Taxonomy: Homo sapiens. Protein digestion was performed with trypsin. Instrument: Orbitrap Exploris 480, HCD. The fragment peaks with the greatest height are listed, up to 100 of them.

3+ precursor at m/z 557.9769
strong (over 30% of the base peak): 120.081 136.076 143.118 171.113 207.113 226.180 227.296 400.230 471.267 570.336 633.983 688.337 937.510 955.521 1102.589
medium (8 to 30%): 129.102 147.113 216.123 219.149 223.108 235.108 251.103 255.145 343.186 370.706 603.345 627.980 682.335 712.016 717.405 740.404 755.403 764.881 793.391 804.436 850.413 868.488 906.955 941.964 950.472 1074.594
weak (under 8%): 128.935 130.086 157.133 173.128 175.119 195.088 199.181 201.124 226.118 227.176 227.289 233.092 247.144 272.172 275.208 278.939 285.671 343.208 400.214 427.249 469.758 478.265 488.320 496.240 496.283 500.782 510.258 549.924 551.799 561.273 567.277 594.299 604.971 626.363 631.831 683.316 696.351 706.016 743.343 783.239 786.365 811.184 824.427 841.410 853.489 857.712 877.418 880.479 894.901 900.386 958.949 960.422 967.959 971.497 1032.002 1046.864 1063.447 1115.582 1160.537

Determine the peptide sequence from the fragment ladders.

The 3+ precursor ion, m/z 557.9769, has neutral mass 1670.909 Da.

We read the y series from the C-terminus, starting from water plus a proton (19.018):
y1 175.119: +156.101 = R
y2 272.172: +97.053 = P
y3 343.208: +71.036 = A
y4 400.230: +57.022 = G
y5 471.267: +71.037 = A
y6 570.336: +99.069 = V
y7 717.405: +147.069 = F
y8 804.436: +87.031 = S
End of the y ladder to MH+: 867.48 = an unread stretch

The b ions, taken from the N-terminus, build up from a proton (1.007):
b2 171.113: +170.106 = a gap (could be A + V, or G + L/I, in either order)
b ion 626.363: +455.250 = an unread stretch
b ion 755.403: +129.040 = E
b ion 868.488: +113.085 = L/I
b ion 955.521: +87.033 = S
b ion 1102.589: +147.068 = F

That gives [gap 170.106][gap 455.250]ELSFVAGAPR; these steps do not settle the rest. Each L may be isoleucine.

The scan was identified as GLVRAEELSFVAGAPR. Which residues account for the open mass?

GL accounts for the 170.106 gap (calc. 170.106).
VRAE accounts for the 455.250 gap (calc. 455.249).
Whole peptide: calculated 1670.910 Da, measured 1670.909.

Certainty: firm, 99%
Labelled peaks:
471.267: y5
400.230: y4
120.081: imm. F
143.118: a2
570.336: y6
1102.589: b10
171.113: b2
955.521: b9
937.510: b9-H2O
207.113: int. SF-CO
740.404: b15-H2O++
755.403: b7
868.488: b8
717.405: y7
235.108: int. SF
255.145: y2-NH3
804.436: y8
219.149: int. FV-CO
1074.594: a10
201.124: int. LS
478.265: b9++
173.128: int. LS-CO
175.119: y1
272.172: y2
247.144: int. FV
226.118: int. GAP
626.363: b6
551.799: b10++
285.671: y6++
343.208: y3